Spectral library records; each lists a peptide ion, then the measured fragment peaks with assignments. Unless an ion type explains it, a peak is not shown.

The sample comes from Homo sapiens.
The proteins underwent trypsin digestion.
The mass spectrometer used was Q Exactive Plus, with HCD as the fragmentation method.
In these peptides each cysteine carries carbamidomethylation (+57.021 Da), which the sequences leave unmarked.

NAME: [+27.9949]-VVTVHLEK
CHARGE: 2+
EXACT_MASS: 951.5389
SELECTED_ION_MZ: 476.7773
        MZ     Height      label
--------------------------------
   100.076          8         a1
   102.055          8     imm(E)
   110.071         40     imm(H)
   129.102         48     y1-H2O
   130.086         42     y1-NH3
   147.113         62         y1
   173.128         32 int(VT-CO)
   183.112          6 int(VT-H2O)
   199.144         14         a2
   201.123         16    int(VT)
   209.127          6     b2-H2O
   215.138         17 int(LE-CO)
   223.155         11 int(HL-CO)
   225.123          8 int(LE-H2O)
   227.139         39         b2
   237.136         12    int(VH)
   243.133          9    int(LE)
   251.150         35    int(HL)
   258.144         22     y2-H2O
   263.652          7       y4++
   276.155         23         y2
   310.175         33     b3-H2O
   313.187          4       y5++
   320.171          6 int(TVH-H2O)
   328.186         13         b3
   338.181         44   int(TVH)
   350.218         16   int(VHL)
   362.181         13 int(HLE-H2O)
   363.710         17       y6++
   380.193         14   int(HLE)
   389.239         31         y3
   409.245         10     b4-H2O
   413.244          7       y7++
   451.268         21  int(TVHL)
   467.774          7    p-H2O++
   479.263          7  int(VHLE)
   508.286          9     y4-H2O
   526.298         69         y4
   546.304          5     b5-H2O
   564.314         13         b5
   625.365         40         y5
   708.403          6     y6-H2O
   726.413        100         y6
   806.441          4         b7
   825.485          4         y7
$$$$
Est. probability: 90%